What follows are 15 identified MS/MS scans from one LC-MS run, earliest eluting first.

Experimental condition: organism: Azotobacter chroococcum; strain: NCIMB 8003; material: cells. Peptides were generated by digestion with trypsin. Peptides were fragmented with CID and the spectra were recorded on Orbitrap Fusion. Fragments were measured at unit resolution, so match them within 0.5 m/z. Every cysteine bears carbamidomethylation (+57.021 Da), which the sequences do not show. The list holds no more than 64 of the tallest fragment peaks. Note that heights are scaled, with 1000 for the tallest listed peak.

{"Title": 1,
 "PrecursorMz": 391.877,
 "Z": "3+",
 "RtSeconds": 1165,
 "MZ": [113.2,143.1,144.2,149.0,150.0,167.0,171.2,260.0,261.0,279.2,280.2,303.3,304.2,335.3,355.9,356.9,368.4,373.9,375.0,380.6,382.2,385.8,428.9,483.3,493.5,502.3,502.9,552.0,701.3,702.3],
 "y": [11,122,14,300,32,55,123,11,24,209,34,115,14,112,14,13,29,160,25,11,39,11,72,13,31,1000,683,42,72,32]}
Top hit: AVFAHETDKR - 99%
Molecular formula: C51H80N16O16; Monoisotopic mass: 1172.5938 Da
What each peak is: y(8)++ (502.3); b(2) (171.2); a(2) (143.1); y(2) (303.3); y(8)+++ (335.3); y(7)++ (428.9); y(9)++ (552.0); y(8)-H2O++ (493.5); y(9)+++ (368.4)

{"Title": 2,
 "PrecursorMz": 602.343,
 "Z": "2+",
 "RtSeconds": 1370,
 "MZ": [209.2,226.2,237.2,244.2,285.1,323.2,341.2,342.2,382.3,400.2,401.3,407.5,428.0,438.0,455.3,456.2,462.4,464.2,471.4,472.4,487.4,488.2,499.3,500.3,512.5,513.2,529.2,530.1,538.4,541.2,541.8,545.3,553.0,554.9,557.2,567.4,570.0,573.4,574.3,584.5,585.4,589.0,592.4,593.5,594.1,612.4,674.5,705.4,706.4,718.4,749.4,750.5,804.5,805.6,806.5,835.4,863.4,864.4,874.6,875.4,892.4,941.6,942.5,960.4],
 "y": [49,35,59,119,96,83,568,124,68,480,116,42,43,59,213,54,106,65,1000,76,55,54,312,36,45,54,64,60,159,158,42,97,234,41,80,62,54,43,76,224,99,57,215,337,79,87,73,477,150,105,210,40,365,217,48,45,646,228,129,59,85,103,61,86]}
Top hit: VYHVLHNPPK - 99%
Molecular formula: C57H86N16O13; Monoisotopic mass: 1202.6560 Da
What each peak is: y(8)++ (471.4); b(7) (863.4); y(3) (341.2); b(3) (400.2); y(6) (705.4); y(7) (804.5); precursor-H2O++ (593.5); b(4) (499.3); y(9)++ (553.0); b(7) M+1 (864.4); y(7) M+1 (805.6); y(5) (592.4); y(4) (455.3); b(6) (749.4); y(6) M+1 (706.4); y(2) (244.2); b(3) M+1 (401.3); y(8) (941.6); b(5) (612.4); b(8) (960.4); y(3)-H2O (323.2); y(5)-H2O (574.3); b(3)-H2O (382.3); y(4) M+1 (456.2); b(6) M+1 (750.5); b(4) M+1 (500.3); y(2)-H2O (226.2)

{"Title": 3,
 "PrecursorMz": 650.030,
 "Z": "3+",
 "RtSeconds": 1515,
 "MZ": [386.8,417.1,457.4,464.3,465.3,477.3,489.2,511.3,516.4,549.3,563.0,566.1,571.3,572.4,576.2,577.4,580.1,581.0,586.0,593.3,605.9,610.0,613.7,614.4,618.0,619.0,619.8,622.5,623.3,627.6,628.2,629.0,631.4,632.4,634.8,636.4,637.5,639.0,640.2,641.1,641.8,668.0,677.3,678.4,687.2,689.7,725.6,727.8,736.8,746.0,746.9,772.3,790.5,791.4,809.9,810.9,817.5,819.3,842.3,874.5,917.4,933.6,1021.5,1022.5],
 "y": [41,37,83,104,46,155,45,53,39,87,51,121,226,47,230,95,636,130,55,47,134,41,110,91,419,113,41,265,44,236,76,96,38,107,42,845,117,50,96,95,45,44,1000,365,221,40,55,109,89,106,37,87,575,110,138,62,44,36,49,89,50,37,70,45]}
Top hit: GGSKKRPFYHLTVTNSR - 99%
Molecular formula: C86H138N28O24; Monoisotopic mass: 1947.0439 Da
What each peak is: y(6) (677.3); b(11)++ (636.4); b(10)++ (580.1); y(7) (790.5); y(6) M+1 (678.4); y(5) (576.2); b(12)++ (687.2); y(4) (477.3); y(13)++ (809.9); y(7) M+1 (791.4); y(12)++ (746.0); y(8)++ (464.3); y(14)++ (874.5); b(13)++ or y(12)-H2O++ (736.8); b(9) (1021.5); b(9)++ (511.3); b(9) M+1 (1022.5); y(11)++ (668.0)

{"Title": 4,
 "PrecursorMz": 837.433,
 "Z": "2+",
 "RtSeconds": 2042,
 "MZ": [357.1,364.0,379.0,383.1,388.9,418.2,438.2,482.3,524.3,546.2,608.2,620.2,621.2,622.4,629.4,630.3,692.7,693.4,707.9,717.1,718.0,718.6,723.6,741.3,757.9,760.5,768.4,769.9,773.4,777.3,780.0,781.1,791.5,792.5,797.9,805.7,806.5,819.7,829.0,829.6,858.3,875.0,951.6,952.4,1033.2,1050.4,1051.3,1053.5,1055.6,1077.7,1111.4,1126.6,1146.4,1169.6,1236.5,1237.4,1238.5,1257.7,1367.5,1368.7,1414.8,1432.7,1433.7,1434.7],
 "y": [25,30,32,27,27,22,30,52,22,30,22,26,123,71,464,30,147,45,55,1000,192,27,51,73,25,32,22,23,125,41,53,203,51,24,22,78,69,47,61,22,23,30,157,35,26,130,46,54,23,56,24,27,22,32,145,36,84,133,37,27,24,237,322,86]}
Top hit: LKPVGEVCVAGQECK - 99%
Molecular formula: C70H120N20O23S2; Monoisotopic mass: 1672.8277 Da
What each peak is: y(13)++ (717.1); y(13) (1432.7); y(14)++ (781.1); y(8) (951.6); y(11) (1236.5); y(9) (1050.4); y(7)-H2O (773.4); y(5) (621.2); b(12) (1238.5); b(10) (1053.5); b(7) (723.6); y(9) M+1 (1051.3); y(11) M+1 (1237.4); y(8) M+1 (952.4); y(4)-H2O (546.2); b(4) (438.2); y(3)-H2O (418.2)

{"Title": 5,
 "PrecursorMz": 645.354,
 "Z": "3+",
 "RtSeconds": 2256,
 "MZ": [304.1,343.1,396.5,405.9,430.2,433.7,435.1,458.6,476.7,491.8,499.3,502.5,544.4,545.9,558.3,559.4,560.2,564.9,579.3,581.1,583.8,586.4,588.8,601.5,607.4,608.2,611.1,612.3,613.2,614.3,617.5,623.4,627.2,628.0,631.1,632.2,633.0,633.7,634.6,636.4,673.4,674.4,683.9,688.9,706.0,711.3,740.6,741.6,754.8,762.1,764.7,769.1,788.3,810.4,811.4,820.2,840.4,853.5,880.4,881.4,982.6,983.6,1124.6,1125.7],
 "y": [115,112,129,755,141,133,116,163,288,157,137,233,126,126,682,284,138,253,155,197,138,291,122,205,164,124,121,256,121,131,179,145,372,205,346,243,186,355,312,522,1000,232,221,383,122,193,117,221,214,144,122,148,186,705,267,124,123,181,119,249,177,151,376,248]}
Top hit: IQRELAAAEAAHDGAAIAR - 99%
Molecular formula: C81H136N28O27; Monoisotopic mass: 1933.0130 Da
What each peak is: y(7) (673.4); y(8)++ (405.9); y(8) (810.4); y(6) (558.3); b(13)++ (688.9); b(11) (1124.6); b(12)++ (631.1); y(10)++ (476.7); y(6) M+1 (559.4); y(8) M+1 (811.4); y(13)++ (612.3); y(9) (881.4); b(11) M+1 (1125.7); y(7) M+1 (674.4); b(6) (711.3); b(16)++ (788.3); b(8) (853.5); b(9) (982.6); b(9)++ (491.8); y(16)++ (769.1); b(5)-NH3 (623.4); y(4) (430.2); b(18)++ (880.4)

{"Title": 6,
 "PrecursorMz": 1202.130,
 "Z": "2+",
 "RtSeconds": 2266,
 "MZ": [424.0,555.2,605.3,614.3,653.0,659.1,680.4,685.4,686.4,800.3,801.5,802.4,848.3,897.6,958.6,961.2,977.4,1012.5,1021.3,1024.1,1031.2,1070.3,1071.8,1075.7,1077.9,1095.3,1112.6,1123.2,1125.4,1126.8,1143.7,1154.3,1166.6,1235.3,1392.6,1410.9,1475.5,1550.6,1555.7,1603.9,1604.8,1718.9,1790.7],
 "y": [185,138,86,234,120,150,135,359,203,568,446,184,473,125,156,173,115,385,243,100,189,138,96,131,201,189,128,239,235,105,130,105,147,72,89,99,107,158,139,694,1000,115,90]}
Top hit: KVESAVADPDSAASVQPAYVDRK - 90%
Molecular formula: C103H167N29O37; Monoisotopic mass: 2402.2078 Da
What each peak is: y(15) (1603.9); b(8) (800.3); y(7) (848.3); b(10) (1012.5); b(7) (685.4); b(6) (614.3); b(7) M+1 (686.4); y(8)-H2O (958.6); b(16) (1555.7); y(5) (680.4); y(9) (1075.7); b(9) (897.6); y(12)++ (653.0); y(16) (1718.9); y(20)++ (1024.1)

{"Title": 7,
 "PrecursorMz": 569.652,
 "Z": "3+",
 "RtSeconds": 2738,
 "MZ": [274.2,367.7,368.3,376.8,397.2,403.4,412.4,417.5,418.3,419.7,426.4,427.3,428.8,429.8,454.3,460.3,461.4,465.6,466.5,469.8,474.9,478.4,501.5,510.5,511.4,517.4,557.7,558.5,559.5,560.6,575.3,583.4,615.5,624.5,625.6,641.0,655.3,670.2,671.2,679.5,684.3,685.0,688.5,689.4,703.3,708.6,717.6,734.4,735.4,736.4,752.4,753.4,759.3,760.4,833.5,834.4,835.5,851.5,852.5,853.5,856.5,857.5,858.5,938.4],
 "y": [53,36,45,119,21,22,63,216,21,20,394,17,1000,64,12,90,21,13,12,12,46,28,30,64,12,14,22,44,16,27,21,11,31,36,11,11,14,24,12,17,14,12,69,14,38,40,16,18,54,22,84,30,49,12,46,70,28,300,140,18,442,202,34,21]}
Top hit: QLRPEQVPALDGEVR - 99%
Molecular formula: C73H123N23O24; Monoisotopic mass: 1705.9111 Da
What each peak is: y(8)++ (428.8); y(8) (856.5); b(7)++ (426.4); b(7) (851.5); b(7)-H2O++ (417.5); y(8) M+1 (857.5); b(7) M+1 (852.5); b(6)++ (376.8); y(4) (460.3); b(6) (752.4); b(7)-NH3 (834.4); y(6) (688.5); b(6)-NH3 (735.4); y(2) (274.2); y(7) (759.3); b(8)++ (474.9); b(7)-H2O (833.5); b(6) M+1 (753.4); b(7)-NH3 M+1 (835.5); b(6)-NH3 M+1 (736.4); y(5) (575.3); y(4) M+1 (461.4); y(6) M+1 (689.4); y(7) M+1 (760.4)

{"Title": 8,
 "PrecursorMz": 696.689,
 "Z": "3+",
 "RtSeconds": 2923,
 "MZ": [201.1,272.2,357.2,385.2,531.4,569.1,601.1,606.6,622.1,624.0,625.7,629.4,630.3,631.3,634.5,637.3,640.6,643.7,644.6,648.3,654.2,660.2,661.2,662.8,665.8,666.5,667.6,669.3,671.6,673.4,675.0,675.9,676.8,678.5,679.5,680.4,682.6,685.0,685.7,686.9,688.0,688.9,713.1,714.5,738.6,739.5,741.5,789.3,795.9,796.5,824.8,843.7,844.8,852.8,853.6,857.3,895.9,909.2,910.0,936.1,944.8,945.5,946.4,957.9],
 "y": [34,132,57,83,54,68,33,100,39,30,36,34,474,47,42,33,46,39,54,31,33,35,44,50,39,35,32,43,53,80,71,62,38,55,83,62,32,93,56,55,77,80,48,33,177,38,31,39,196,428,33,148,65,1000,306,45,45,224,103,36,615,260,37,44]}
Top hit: AEAILDTDHYGLEEVKER - 99%
Molecular formula: C90H142N24O33; Monoisotopic mass: 2087.0171 Da
What each peak is: y(14)++ (852.8); y(16)++ (944.8); y(10)++ or y(16)+++ (630.3); y(15)++ (909.2); y(13)++ (795.9); y(12)++ (738.6); y(14)-H2O++ (843.7); b(3) (272.2); y(15)+++ (606.6); b(4) (385.2); y(11)++ (688.0); y(4) (531.4); y(6) (789.3); b(2) (201.1); b(7) (714.5)

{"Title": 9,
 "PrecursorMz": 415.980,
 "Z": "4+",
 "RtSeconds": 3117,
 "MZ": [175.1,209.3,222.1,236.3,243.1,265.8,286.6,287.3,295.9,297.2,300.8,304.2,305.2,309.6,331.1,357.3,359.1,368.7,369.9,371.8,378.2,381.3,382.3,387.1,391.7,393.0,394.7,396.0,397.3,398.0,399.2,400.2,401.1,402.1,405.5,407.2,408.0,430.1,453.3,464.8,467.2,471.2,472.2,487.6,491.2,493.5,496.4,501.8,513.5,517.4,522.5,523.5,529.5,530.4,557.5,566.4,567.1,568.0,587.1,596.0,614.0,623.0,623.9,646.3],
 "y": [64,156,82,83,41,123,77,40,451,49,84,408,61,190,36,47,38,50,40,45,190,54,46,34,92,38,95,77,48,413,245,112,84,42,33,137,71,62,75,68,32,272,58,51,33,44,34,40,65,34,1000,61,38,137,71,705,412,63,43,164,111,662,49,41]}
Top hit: ARGDAFDRLELLER - 99%
Molecular formula: C71H117N23O23; Monoisotopic mass: 1659.8693 Da
What each peak is: y(8)++ (522.5); b(10)++ (566.4); b(11)++ (623.0); y(9)+++ (398.0); y(2) (304.2); b(5) (471.2); b(6)++ (309.6); b(10)+++ (378.2); y(9)++ (596.0); y(3)++ (209.3); y(4) (530.4); y(4)++ (265.8); b(11)-H2O++ (614.0); b(5)++ (236.3); y(1) (175.1); b(5) M+1 (472.2)

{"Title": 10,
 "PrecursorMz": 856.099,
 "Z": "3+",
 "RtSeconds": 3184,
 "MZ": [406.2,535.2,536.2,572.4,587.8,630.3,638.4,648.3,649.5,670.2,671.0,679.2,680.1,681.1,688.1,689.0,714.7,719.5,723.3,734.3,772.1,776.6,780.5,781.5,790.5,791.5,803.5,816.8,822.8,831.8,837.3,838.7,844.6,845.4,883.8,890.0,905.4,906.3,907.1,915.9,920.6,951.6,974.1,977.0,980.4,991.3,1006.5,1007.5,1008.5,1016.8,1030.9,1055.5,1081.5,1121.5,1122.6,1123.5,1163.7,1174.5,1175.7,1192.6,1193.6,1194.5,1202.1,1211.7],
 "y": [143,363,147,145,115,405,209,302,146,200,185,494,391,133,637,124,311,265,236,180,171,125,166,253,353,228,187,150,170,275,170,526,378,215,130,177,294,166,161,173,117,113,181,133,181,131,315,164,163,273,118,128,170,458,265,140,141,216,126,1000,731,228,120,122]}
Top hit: QLQGKELSYNNVADTDAALECVK - 90%
Molecular formula: C108H176N30O40S; Monoisotopic mass: 2565.2381 Da
What each peak is: y(11) (1192.6); y(11) M+1 (1193.6); b(12)++ (688.1); y(10) (1121.5); y(4) (535.2); y(7) (790.5); y(9) (1006.5); y(5) (648.3); y(8) (905.4); b(15)++ (831.8); b(19)++ (1016.8); y(6) (719.5); y(10) M+1 (1122.6); b(13)++ (723.3); y(7) M+1 (791.5); b(11)++ (638.4); b(14)-H2O++ (772.1); y(8) M+1 (906.3); b(7)-NH3 (780.5); y(9) M+1 (1007.5); y(4) M+1 (536.2); y(5) M+1 (649.5); y(3) (406.2)

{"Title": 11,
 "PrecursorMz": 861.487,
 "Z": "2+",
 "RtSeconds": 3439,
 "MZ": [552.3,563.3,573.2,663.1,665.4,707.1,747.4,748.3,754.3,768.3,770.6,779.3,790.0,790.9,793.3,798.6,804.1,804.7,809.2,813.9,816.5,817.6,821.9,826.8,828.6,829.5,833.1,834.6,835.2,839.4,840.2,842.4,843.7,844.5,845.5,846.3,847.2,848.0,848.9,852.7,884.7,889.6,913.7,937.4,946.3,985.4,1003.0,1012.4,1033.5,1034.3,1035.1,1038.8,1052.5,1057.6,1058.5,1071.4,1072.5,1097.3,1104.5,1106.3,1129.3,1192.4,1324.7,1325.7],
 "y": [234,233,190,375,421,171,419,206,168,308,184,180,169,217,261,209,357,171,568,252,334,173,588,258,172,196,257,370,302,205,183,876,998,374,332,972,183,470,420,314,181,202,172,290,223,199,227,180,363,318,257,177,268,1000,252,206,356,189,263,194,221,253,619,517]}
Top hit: VGQLPAVGSAPELVQEK - 90%
Molecular formula: C76H128N20O25; Monoisotopic mass: 1720.9359 Da
What each peak is: y(10) (1057.6); y(7) (842.4); y(13) (1324.7); y(13) M+1 (1325.7); b(7) (665.4); y(13)++ (663.1); precursor-H2O++ (852.7); y(10) M+1 (1058.5)

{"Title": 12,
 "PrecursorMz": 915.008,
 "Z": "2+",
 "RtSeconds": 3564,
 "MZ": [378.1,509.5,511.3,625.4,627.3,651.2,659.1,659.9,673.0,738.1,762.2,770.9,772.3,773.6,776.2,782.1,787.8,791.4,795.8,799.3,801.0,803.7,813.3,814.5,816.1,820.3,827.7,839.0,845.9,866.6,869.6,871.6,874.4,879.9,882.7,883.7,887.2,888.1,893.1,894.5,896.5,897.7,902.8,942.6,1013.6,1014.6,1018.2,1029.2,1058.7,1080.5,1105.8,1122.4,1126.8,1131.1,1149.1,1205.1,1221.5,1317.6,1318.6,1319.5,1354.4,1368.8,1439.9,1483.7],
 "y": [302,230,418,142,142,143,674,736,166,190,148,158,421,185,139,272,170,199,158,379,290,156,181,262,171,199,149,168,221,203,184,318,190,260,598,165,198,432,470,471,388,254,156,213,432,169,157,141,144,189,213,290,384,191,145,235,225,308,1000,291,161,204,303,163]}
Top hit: M[Oxidation]NKAELIAAVAASADLPK - 90%
Molecular formula: C79H137N21O26S; Monoisotopic mass: 1827.9764 Da
What each peak is: y(11) (1013.6); y(8) (772.3); y(12) (1126.8); y(9) (871.6); y(15) (1439.9); y(10) (942.6); y(14) (1368.8); b(8)-H2O (869.6); y(11) M+1 (1014.6)

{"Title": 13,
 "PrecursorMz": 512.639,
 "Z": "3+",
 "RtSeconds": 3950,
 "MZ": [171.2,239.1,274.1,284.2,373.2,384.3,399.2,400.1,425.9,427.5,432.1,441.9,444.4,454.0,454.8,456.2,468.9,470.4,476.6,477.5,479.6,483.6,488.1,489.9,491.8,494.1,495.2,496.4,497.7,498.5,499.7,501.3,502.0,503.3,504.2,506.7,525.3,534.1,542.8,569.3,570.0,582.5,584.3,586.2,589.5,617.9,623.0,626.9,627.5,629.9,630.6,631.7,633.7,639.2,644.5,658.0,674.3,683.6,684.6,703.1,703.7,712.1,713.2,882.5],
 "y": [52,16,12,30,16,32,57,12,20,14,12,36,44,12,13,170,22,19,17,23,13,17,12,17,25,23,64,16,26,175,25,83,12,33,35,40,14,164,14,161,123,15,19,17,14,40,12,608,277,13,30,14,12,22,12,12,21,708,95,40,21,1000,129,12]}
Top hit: LGIDAALDHSVALLK - 99%
Molecular formula: C69H118N18O21; Monoisotopic mass: 1534.8719 Da
What each peak is: y(14)++ (712.1); y(13)++ (683.6); y(12)++ (626.9); y(9)++ (498.5); y(13)+++ (456.2); y(10)++ (534.1); y(11)++ (569.3); b(4) (399.2); b(2) (171.2); y(4) (444.4); y(12)-H2O++ (617.9); y(14)-H2O++ (703.1); y(8)++ (441.9); y(7)++ (384.3); b(3) (284.2); b(13)++ (639.2); b(4) M+1 (400.1)

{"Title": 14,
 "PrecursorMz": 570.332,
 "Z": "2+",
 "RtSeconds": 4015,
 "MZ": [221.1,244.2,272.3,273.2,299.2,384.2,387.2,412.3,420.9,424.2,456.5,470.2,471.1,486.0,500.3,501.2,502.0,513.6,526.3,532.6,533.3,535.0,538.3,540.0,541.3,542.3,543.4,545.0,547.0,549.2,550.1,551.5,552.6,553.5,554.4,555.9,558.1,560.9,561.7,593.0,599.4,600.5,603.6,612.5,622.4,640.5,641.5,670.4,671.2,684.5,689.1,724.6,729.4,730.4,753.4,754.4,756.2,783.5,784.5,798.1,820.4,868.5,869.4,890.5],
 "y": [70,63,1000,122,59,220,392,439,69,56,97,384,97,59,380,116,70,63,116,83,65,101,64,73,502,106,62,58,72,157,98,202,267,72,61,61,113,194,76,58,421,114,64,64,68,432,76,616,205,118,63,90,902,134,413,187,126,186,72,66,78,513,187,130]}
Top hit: AGDLLAVIDPR - 99%
Molecular formula: C50H86N14O16; Monoisotopic mass: 1138.6346 Da
What each peak is: y(2) (272.3); y(6) (670.4); b(9) (868.5); b(6) (541.3); y(5) (599.4); b(8) (753.4); y(3) (387.2); b(5) (470.2); y(4) (500.3); y(6) M+1 (671.2); b(9) M+1 (869.4); b(8) M+1 (754.4); y(7) (783.5); y(4) M+1 (501.2); y(5) M+1 (600.5); b(6) M+1 (542.3); y(10)++ (535.0); b(5) M+1 (471.1); y(7) M+1 (784.5); b(7)-H2O (622.4); b(3) (244.2)

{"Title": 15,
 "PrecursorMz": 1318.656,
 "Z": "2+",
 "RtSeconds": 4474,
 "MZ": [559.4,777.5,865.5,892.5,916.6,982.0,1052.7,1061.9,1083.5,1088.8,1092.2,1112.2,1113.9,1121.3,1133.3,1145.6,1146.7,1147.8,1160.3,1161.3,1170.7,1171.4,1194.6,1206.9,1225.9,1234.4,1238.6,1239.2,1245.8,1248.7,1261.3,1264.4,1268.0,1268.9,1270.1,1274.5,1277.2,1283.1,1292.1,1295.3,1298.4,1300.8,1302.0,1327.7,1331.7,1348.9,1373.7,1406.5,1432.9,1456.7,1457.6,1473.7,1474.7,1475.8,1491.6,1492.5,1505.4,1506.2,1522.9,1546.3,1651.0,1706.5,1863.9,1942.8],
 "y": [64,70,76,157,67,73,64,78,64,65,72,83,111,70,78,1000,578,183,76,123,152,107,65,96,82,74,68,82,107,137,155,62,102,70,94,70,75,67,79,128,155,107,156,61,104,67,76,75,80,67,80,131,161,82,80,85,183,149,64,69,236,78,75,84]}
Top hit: GFIYVDDYCATSVPGVYAIGDVVR - 90%
Molecular formula: C120H178N28O37S; Monoisotopic mass: 2635.2628 Da
What each peak is: y(11) (1145.6); y(11) M+1 (1146.7); y(8) (892.5); b(13)-H2O (1473.7); y(13) (1331.7); b(13) M+1 (1492.5); y(14) (1432.9); b(13) (1491.6); b(9) (1133.3); y(21)++ (1160.3)